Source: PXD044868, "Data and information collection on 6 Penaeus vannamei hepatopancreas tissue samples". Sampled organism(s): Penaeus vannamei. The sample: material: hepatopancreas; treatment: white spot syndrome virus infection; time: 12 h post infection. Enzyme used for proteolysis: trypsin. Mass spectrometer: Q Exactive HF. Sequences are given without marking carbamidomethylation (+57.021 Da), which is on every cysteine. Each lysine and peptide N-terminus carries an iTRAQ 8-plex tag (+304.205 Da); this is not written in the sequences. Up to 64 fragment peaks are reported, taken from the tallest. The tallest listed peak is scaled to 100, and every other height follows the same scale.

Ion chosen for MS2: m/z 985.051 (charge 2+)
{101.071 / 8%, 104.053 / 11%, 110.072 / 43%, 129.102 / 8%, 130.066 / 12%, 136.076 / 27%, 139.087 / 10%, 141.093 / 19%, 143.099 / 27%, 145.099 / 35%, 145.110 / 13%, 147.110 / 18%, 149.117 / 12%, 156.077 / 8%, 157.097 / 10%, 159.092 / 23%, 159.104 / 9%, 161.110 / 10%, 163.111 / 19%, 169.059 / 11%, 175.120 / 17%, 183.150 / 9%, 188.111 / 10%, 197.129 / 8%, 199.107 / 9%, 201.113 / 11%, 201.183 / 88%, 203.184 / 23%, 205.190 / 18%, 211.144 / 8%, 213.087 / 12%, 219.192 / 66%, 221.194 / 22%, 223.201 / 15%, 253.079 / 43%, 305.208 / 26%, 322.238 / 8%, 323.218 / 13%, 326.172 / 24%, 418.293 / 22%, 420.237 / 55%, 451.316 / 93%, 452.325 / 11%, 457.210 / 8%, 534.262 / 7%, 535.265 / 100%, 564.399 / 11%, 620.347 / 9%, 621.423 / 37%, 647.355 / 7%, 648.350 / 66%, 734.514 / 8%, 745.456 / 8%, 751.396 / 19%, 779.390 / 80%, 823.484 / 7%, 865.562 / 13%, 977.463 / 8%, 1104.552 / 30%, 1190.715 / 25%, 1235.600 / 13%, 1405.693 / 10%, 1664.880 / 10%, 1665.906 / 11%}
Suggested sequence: DDLMPLDMIGIK
Match probability: 0.99
Lower-ranked matches: none found
Modified residues: only the fixed ones
Theoretical neutral mass: 1968.0885 Da
Explained intensity: 43%
Bond coverage: 9 of 11
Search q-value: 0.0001
Source protein: T-complex protein 1 subunit eta (C7M84_008761, A0A3R7QAG0)
Precursor neutral mass: 1968.087 Da
Cleavage: one end was not made by the enzyme
Assigned peaks: 104.05: imm(M), 326.17: PLD internal, 420.24: b_1, 451.32: y_1, 457.21: DLMP internal, 535.27: b_2, 564.40: y_2, 620.35: a_3, 621.42: y_3, 648.35: b_3, 734.51: y_4, 751.40: a_4, 779.39: b_4, 865.56: y_5, 1104.55: b_7, 1190.72: y_8, 1235.60: b_8, 1405.69: b_10